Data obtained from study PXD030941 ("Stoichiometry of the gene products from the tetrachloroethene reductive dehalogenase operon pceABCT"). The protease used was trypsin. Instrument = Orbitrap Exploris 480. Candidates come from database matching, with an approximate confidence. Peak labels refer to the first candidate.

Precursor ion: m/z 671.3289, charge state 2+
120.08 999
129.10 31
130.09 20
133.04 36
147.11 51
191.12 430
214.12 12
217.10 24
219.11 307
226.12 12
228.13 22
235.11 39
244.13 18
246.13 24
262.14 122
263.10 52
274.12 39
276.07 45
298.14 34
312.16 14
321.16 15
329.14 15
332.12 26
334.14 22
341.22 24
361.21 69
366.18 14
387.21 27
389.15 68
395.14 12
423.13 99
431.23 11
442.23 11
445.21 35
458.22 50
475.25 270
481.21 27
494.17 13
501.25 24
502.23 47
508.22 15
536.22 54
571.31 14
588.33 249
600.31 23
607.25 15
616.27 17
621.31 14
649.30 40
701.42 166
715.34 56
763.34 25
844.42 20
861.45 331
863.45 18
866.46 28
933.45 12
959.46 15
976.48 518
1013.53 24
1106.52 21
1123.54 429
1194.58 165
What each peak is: y_1+ 147.11, y_2+ 262.14, y_3+ 361.21, y_4+ 475.25, y_5+ 588.33, y_6+ 701.42, y_7+ 861.45, y_7++ 431.23, y_8+ 976.48, y_9+ 1123.54, y_10+ 1194.58, b_2+ 219.11, b_3+ 366.18, b_4+ 481.21, y_1-H2O+ 129.10, y_1-NH3+ 130.09, y_2-H2O+ 244.13, y_4-NH3+ 458.22, y_5-NH3+ 571.31, y_7-NH3+ 844.42, y_8-NH3+ 959.46, y_9-NH3+ 1106.52, a_2+ 191.12, internal NV 214.12, internal LN 228.13, internal FD-CO 235.11, internal C[Carbamidomethyl]L-CO 246.13, internal FD 263.10, internal C[Carbamidomethyl]L 274.12, internal DC[Carbamidomethyl] 276.07, internal NVD 329.14, internal AFD 334.14, internal LLN 341.22, internal C[Carbamidomethyl]LL 387.21, internal DC[Carbamidomethyl]L 389.15, internal FDC[Carbamidomethyl] 423.13, internal LNVD 442.23, internal AFDC[Carbamidomethyl] 494.17, internal C[Carbamidomethyl]LLN 501.25, internal DC[Carbamidomethyl]LL 502.23, internal FDC[Carbamidomethyl]L 536.22, imm F 120.08, imm C(cam) 133.04
Best candidate: FAFDC[Carbamidomethyl]LLNVDK
ID confidence: secure, 99%
PTMs: carbamidomethylation on C5
Calculated monoisotopic mass: 1340.6435 Da
Error: -0.2 ppm
Matched intensity: 92%
Bond coverage: 10 of 10
Residues the ladder does not order: none